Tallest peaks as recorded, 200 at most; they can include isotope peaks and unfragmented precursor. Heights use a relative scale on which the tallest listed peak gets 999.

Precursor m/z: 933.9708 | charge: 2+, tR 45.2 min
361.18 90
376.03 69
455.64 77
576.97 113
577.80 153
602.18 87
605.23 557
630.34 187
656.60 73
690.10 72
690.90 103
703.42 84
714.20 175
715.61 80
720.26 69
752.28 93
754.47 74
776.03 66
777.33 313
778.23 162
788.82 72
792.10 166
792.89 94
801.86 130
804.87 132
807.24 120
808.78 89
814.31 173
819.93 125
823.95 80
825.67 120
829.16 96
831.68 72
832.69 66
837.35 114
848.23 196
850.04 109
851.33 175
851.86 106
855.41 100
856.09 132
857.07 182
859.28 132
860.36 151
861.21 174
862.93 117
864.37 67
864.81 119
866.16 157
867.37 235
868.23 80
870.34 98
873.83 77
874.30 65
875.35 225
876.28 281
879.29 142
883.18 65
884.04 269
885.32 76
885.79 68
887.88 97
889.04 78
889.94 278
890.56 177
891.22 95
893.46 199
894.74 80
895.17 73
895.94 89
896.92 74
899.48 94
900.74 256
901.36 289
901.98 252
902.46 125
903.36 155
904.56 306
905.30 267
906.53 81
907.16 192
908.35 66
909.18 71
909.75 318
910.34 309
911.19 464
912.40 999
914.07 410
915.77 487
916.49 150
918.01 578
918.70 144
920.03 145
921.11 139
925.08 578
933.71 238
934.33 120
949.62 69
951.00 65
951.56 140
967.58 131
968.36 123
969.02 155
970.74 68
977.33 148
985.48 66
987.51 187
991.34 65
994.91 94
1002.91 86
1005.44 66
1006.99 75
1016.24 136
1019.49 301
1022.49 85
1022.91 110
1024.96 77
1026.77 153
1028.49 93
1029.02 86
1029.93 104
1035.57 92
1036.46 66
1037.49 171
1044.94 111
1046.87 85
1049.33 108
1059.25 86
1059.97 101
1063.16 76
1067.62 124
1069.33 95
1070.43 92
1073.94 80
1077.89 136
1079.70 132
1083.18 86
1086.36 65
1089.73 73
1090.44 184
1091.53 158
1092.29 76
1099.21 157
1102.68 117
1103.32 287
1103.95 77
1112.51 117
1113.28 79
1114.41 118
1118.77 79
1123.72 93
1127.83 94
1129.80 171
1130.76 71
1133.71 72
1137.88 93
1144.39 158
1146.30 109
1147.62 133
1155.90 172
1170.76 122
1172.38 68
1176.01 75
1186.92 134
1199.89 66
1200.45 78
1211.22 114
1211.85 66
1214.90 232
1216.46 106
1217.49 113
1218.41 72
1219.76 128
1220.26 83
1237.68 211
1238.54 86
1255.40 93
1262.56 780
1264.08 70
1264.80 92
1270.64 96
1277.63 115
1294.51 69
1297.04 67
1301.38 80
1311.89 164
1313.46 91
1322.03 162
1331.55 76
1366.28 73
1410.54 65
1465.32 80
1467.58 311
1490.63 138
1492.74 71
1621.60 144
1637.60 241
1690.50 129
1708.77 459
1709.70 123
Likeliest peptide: [+229.1629]-GITEFIEQDTEEAR
P(correct): 0.99
Monoisotopic mass: 1865.9210 Da
Share of listed intensity explained: 15%
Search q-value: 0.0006
Neutral mass: 1865.927 Da
Residues whose order the peaks leave open: G1-I2, T3-E4, T10-E11, E12-R14
Ions assigned:
| m/z | ion |
|---|---|
| 1262.56 | b9 |
| 925.08 | parent-H2O++ |
| 605.23 | y5 |
| 777.33 | b5 |
| 1467.58 | y12 |
| 1019.49 | b7 |
| 848.23 | y7 |
| 630.34 | b4 |
| 1090.44 | y9 |
| 890.56 | b6 |
| 778.23 | b5 isotope |
| 1091.53 | y9 isotope |
| 977.33 | y8 |
| 1147.62 | b8 |
| 1492.74 | b11 |
| 720.26 | y6 |

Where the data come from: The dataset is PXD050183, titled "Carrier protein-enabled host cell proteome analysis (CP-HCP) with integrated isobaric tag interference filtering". Species: Escherichia coli. Sample details: strain: DH5-alpha; material: cell lysate digest; medium: LB broth. Digest: trypsin. Mass spectrometer: Orbitrap Fusion. Fragmentation method: CID. The fragment scans are low resolution (about ±0.5 m/z).